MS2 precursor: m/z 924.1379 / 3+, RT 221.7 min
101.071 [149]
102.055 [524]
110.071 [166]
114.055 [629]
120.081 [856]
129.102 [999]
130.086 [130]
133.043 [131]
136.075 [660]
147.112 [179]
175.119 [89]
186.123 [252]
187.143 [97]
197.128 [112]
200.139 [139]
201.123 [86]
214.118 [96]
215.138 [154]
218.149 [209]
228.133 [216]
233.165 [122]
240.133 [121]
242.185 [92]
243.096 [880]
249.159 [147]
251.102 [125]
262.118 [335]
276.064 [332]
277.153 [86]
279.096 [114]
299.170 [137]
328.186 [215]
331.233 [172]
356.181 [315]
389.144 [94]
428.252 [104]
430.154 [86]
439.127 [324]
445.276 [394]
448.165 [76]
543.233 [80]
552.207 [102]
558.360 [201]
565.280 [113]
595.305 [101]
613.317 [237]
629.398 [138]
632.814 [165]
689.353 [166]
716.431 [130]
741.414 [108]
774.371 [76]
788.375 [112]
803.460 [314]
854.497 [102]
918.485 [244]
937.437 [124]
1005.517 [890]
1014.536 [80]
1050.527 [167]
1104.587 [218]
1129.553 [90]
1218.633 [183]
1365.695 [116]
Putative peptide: [+42.0106]-AEIKEKIC[+57.0215]DYLFNVSDSSALNLAK [very strong]
Precursor error: +0.9 ppm
Bond coverage: 21 of 23
Precursor neutral mass: 2769.392 Da
Order not shown by the fragments: K4-E5, Y10-L11
Matched peaks: Imm-E at 102.06, b1 at 114.06, Imm-F at 120.08, y1-H2O at 129.10, y1-NH3 at 130.09, Imm-C(cam) at 133.04, Imm-Y at 136.08, y1 at 147.11, internal-NV-CO at 186.12, y2-H2O at 200.14, y2-NH3 at 201.12, internal-NV at 214.12, y2 at 218.15, internal-LN at 228.13, internal-IK at 242.19, b2 at 243.10, internal-YL-CO at 249.16, internal-DY-CO at 251.10, internal-FN at 262.12, internal-C[+57.0215]D at 276.06, internal-YL at 277.15, internal-DY at 279.10, internal-ALN at 299.17, a3 at 328.19, y3 at 331.23, b3 at 356.18, y4-NH3 at 428.25, internal-C[+57.0215]DY at 439.13, y4 at 445.28, internal-IC[+57.0215]DY at 552.21, y5 at 558.36, b9^2+ at 565.28, b5-H2O at 595.31, b5 at 613.32, y6 at 629.40, y7 at 716.43, b6 at 741.41, y8 at 803.46, b7 at 854.50, y9 at 918.49, y10 at 1005.52, b8 at 1014.54, y11 at 1104.59, b9 at 1129.55, y12 at 1218.63, y13 at 1365.70

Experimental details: Species: Homo sapiens. The sample: material: peripheral blood mononuclear cells; treatment: inflammatory stimulation plus dexamethasone; extract: nuclear proteins; method: Q Exactive LC-MS/MS. Fragmentation mode: HCD.